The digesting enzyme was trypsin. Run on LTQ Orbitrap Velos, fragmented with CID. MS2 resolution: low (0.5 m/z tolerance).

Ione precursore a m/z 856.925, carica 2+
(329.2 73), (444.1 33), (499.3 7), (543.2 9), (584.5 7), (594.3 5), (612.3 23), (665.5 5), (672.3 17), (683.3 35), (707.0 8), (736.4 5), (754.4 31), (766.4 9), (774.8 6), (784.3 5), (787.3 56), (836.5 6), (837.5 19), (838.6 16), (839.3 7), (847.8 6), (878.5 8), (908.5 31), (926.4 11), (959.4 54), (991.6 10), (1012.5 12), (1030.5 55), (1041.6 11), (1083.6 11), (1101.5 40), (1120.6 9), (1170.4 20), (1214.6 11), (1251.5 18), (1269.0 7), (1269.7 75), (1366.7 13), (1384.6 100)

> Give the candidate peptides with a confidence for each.
AAVADALAATADEVDPGR [99%]

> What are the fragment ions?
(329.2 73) y3+, (444.1 33) y4+, (499.3 7) b6+, (543.2 9) y5+, (584.5 7) a7+, (594.3 5) b7-H2O+, (612.3 23) b7+, (665.5 5) b8-H2O+, (672.3 17) y6+, (683.3 35) b8+, (707.0 8) none, (736.4 5) none, (754.4 31) b9+, (766.4 9) none, (774.8 6) none, (784.3 5) none, (787.3 56) y7+, (836.5 6) none, (837.5 19) b10-H2O+, (838.6 16) none, (839.3 7) none, (847.8 6) precursor-H2O++, (878.5 8) none, (908.5 31) b11-H2O+, (926.4 11) b11+, (959.4 54) y9+, (991.6 10) none, (1012.5 12) y10-H2O+, (1030.5 55) y10+, (1041.6 11) b12+, (1083.6 11) none, (1101.5 40) y11+, (1120.6 9) none, (1170.4 20) b13+, (1214.6 11) y12+, (1251.5 18) b14-H2O+, (1269.0 7) none, (1269.7 75) b14+, (1366.7 13) b15-H2O+, (1384.6 100) b15+

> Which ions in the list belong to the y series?
y3, y4, y5, y6, y7, y9, y10, y11 and y12.